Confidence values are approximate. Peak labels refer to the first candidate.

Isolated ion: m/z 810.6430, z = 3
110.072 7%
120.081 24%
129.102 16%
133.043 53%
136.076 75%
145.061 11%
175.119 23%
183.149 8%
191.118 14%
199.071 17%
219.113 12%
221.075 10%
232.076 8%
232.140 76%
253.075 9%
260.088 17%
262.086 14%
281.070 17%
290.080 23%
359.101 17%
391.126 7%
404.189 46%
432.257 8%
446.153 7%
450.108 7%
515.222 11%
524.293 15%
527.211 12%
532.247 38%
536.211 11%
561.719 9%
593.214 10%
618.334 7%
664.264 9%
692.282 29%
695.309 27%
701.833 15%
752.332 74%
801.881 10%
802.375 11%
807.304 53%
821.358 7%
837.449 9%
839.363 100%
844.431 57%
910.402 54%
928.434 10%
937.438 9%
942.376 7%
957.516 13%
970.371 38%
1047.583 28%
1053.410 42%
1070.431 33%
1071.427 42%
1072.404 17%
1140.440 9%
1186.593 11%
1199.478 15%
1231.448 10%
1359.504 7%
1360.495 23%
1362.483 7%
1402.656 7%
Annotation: 175.119 y1; 232.140 y2; 404.189 y4; 532.247 y5; 695.309 y6; 752.332 y7; 839.363 y8; 910.402 y9; 1070.431 y10; 1199.478 y11; 1359.504 y12; 281.070 b2; 593.214 b6; 692.282 b7; 807.304 b8; 970.371 b9; 1071.427 b10; 536.211 b10(2+); 1231.448 b11; 1360.495 b12; 515.222 y5-17; 821.358 y8-18; 1053.410 b10-18; 527.211 b10-18(2+); 253.075 a2; 942.376 a9; 145.061 internal SG; 232.076 internal C[Carbamidomethyl]A; 262.086 internal TC[Carbamidomethyl]; 290.080 internal C[Carbamidomethyl]E; 391.126 internal TC[Carbamidomethyl]E; 450.108 internal C[Carbamidomethyl]EC[Carbamidomethyl]; 110.072 immonium H; 133.043 immonium C(cam); 136.076 immonium Y
Best candidate: C[Pyro-carbamidomethyl]HPGTGVDYTC[Carbamidomethyl]EC[Carbamidomethyl]ASGYQGDGR
Match confidence: favoured

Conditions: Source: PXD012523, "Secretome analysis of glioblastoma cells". Sampled organism(s): Homo sapiens. Conditions of this sample: strain: LN308 glioblastoma cell line; material: conditioned medium (secretome); medium: serum-free DMEM; extract: ethanol-precipitated proteins, tryptic digest. Enzyme used for proteolysis: trypsin. The spectra come from Q Exactive, and fragmentation was by HCD.